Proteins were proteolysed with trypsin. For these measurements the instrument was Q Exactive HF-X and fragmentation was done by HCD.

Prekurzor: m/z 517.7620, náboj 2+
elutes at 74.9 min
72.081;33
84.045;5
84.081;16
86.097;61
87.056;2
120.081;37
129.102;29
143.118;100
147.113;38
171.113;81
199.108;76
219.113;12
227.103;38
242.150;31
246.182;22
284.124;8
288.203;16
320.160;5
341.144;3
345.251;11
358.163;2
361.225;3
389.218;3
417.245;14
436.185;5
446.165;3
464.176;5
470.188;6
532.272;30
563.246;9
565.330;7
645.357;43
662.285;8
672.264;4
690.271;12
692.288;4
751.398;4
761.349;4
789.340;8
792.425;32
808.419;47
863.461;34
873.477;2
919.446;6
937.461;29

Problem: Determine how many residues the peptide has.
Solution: Length: 10 residues.

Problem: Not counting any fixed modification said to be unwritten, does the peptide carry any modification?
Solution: None to report.

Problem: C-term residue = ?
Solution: Lysine (K)

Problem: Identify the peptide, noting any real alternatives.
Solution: PEGGEGYVVK (0.99)

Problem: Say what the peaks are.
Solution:
199.11 → a2
808.42 → y8
147.11 → y1
227.10 → b2
72.08 → imm(V)
937.46 → y9
129.10 → y1-18
246.18 → y2
84.08 → imm(K-17)
690.27 → b7
345.25 → y3
284.12 → b3
789.34 → b8
565.33 → y5
919.45 → y9-18
470.19 → b5
320.16 → int(GYV)
84.05 → imm(E-18)
751.40 → y7
672.26 → b7-18
761.35 → a8
341.14 → b4

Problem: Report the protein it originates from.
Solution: Heterogeneous nuclear ribonucleoprotein F (Hnrnpf, Q9Z2X1), residues 5 to 14.

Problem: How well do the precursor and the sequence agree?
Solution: The theoretical value, m/z 517.7613, yields a relative error of +1.4 ppm.

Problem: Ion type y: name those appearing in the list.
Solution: y1, y2, y3, y5, y7, y8 and y9.

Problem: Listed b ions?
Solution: b2, b3, b4, b5, b7 and b8.